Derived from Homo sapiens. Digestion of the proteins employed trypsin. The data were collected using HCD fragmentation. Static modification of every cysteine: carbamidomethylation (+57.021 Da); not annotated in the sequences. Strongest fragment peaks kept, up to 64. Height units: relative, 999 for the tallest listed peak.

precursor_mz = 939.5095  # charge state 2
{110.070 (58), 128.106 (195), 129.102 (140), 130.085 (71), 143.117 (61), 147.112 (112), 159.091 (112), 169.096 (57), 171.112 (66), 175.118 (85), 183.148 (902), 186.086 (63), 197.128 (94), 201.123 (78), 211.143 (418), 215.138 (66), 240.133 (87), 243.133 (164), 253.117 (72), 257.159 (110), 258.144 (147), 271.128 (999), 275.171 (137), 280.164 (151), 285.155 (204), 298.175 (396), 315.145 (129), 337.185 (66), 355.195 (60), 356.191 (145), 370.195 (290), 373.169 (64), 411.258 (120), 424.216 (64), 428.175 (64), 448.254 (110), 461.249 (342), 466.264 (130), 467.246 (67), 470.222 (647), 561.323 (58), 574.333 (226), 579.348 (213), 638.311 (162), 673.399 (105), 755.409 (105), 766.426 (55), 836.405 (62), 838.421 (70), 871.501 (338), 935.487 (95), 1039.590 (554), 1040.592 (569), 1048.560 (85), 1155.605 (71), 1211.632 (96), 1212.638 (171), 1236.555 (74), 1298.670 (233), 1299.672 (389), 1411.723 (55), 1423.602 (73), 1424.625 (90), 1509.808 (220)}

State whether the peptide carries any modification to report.
Yes, the following: acetylation on the N-terminus.

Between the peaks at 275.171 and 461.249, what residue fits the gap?
The residue matching the gap of 186.078 is tryptophan (W), residue mass 186.079.

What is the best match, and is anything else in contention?
[Acetyl]-LDVPISGDPAPTVIWQK (confidence 0.99)

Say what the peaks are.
[(271.128, "b2"), (470.222, "int(PISGD)"), (1040.592, "y9 isotope"), (1039.590, "y9"), (298.175, "int(PIS)"), (461.249, "y3"), (871.501, "y7"), (370.195, "b3"), (1298.670, "y12"), (574.333, "y4"), (579.348, "int(PAPTVI)"), (128.106, "a1"), (243.133, "a2"), (280.164, "int(PIS-H2O)"), (258.144, "y2-NH3"), (129.102, "y1-H2O"), (275.171, "y2"), (466.264, "int(PAPTV)"), (411.258, "int(PTVI)"), (147.112, "y1"), (159.091, "W immonium"), (257.159, "y2-H2O"), (673.399, "y5"), (1211.632, "y11"), (253.117, "b2-H2O"), (130.085, "y1-NH3"), (467.246, "b4"), (373.169, "int(ISGD)"), (355.195, "int(PISG)")]